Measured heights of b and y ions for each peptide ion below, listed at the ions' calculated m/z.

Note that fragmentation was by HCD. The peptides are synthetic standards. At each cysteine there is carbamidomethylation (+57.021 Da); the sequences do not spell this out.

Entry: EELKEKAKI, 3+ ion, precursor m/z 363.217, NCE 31
```text
132.102 : 669 [y1];
259.092 : 110 [b2];
260.197 : 649 [y2];
294.689 : 60 [y5 2+];
331.234 : 549 [y3];
358.737 : 829 [y6 2+];
415.279 : 400 [y7 2+];
459.329 : 380 [y4];
478.774 : 999 [b8 2+];
588.372 : 859 [y5];
716.466 : 559 [y6]
```

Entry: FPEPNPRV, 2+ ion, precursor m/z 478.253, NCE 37
```text
245.128 : 70 [b2];
291.672 : 80 [y5 2+];
371.240 : 120 [y3];
374.171 : 30 [b3];
404.719 : 30 [y7 2+];
485.283 : 50 [y4];
582.336 : 999 [y5];
711.378 : 170 [y6];
808.431 : 120 [y7]
```

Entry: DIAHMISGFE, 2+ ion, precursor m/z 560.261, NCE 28
```text
148.060 : 999 [y1];
229.118 : 80 [b2];
295.129 : 300 [y2];
352.150 : 40 [y3];
413.200 : 40 [b8 2+];
437.214 : 160 [b4];
439.182 : 80 [y4];
486.734 : 10 [b9 2+];
568.255 : 310 [b5];
681.339 : 290 [b6];
768.371 : 120 [b7];
825.392 : 350 [b8];
891.403 : 50 [y8];
972.461 : 240 [b9]
```

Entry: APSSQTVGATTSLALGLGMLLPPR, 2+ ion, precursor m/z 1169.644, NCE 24
```text
175.119 : 30 [y1];
272.172 : 40 [y2];
369.224 : 999 [y3];
471.220 : 100 [b5];
482.309 : 110 [y4];
572.267 : 80 [b6];
595.393 : 60 [y5];
671.336 : 220 [b7];
726.433 : 40 [y6];
728.357 : 70 [b8];
783.455 : 170 [y7];
799.394 : 120 [b9];
896.539 : 60 [y8];
900.442 : 60 [b10];
953.560 : 260 [y9];
1001.490 : 30 [b11];
1066.644 : 150 [y10];
1088.522 : 20 [b12];
1134.125 : 30 [y23 2+];
1137.681 : 250 [y11];
1201.606 : 60 [b13];
1250.765 : 90 [y12];
1272.643 : 50 [b14];
1337.797 : 170 [y13];
1385.727 : 80 [b15];
1438.845 : 180 [y14];
1539.893 : 230 [y15];
1555.833 : 40 [b17];
1610.930 : 90 [y16];
1667.951 : 519 [y17];
1767.020 : 110 [y18];
1856.979 : 40 [b20];
1868.067 : 80 [y19];
1970.063 : 210 [b21]
```